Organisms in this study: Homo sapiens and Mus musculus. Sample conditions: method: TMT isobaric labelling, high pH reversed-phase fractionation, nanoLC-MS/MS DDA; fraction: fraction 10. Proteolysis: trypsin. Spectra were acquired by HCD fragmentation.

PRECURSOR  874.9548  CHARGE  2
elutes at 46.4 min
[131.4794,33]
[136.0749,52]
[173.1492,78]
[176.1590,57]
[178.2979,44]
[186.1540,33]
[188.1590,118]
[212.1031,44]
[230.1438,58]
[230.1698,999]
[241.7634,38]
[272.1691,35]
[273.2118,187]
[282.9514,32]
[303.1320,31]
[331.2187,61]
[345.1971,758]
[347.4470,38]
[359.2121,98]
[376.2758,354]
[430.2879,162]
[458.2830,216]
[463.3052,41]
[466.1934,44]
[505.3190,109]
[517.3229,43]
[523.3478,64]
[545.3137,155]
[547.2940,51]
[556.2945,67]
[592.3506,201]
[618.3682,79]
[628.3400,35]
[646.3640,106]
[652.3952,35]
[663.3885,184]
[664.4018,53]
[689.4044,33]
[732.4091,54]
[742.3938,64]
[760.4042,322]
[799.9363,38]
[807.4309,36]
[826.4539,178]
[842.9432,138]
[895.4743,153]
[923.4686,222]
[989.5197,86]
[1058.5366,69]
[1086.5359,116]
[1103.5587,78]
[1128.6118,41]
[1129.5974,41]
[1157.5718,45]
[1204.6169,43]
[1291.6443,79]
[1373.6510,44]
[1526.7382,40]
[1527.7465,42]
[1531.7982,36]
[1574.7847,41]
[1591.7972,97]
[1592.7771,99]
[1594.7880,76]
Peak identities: [(376.2758, "y1 +K(+229.16)"), (505.3190, "y2 +Q(+0.98)"), (592.3506, "y3 +S"), (663.3885, "y4 +A"), (826.4539, "y5 +Y"), (989.5197, "y6 +Y"), (1103.5587, "y7 +N"), (1204.6169, "y8 +T"), (1291.6443, "y9 +S"), (345.1971, "b1 +(+229.16)-D"), (458.2830, "b2 +I"), (545.3137, "b3 +S"), (646.3640, "b4 +T"), (760.4042, "b5 +N"), (923.4686, "b6 +Y"), (1086.5359, "b7 +Y"), (1157.5718, "b8 +A"), (1373.6510, "b10 +SQ(+0.98)"), (742.3938, "b5-H2O"), (430.2879, "a2"), (517.3229, "a3"), (618.3682, "a4"), (732.4091, "a5"), (895.4743, "a6"), (1058.5366, "a7"), (303.1320, "STN internal"), (466.1934, "STNY internal"), (136.0749, "imm. Y"), (230.1698, "tag ion")]
Call: (+229.16)-DISTNYYASQ(+0.98)K(+229.16) (99%)
Error: -4.8 ppm; Explained intensity: 71%; Bonds covered: 10 of 10; Precursor neutral mass: 1747.895 Da